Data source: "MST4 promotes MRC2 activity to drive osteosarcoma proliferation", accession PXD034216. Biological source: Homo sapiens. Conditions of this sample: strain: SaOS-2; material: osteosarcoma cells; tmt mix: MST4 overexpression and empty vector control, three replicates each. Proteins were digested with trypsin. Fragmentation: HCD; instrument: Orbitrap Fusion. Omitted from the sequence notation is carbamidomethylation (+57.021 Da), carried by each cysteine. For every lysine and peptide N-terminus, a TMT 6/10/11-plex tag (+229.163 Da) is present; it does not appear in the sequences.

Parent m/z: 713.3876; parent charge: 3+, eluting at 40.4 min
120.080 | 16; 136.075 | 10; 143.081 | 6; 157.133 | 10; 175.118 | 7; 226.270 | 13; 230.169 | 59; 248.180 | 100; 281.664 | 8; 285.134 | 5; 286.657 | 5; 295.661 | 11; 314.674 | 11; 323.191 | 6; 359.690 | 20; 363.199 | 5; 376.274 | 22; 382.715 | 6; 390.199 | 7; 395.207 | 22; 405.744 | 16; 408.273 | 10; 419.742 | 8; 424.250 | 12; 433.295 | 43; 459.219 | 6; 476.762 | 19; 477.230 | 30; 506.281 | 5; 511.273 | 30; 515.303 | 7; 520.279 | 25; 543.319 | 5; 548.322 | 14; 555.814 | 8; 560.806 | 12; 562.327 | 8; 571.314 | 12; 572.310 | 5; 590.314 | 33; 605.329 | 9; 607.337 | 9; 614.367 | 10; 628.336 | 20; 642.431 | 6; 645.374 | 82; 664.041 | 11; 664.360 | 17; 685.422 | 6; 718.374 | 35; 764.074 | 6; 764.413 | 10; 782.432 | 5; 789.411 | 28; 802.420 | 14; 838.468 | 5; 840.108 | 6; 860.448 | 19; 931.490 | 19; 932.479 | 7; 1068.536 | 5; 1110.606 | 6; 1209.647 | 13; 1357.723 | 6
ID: GHFGPINSVAFHPDGK
Certainty: 99%
Other possibilities: nothing close
Elemental formula: C93[13C]8H150N24[15N]2O25; Monoisotopic mass: 2137.1475 Da; Precursor mass error: -3.0 ppm; Explained intensity: 44%; Backbone bonds with an ion: 13 of 15; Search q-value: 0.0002; Protein's organism: Homo sapiens
Identified fragments: y(4) = 645.374, intact tag = 230.169, y(2) = 433.295, b(8)-H2O^2 = 511.273, b(8)^2 = 520.279, y(1) = 376.274, b(4) = 628.336, b(7)^2 = 476.762, imm. F = 120.080, y(3) = 548.322, b(10) = 1209.647, b(2) = 424.250, b(3) = 571.314, b(9)-H2O^2 = 560.806, b(4)^2 = 314.674, b(10)^2 = 605.329, b(6)^2 = 419.742, y(4)^2 = 323.191, y(5)-H2O^2 = 382.715, y(5) = 782.432, a(3) = 543.319, b(6) = 838.468, b(5)^2 = 363.199, y(14)^3 = 572.310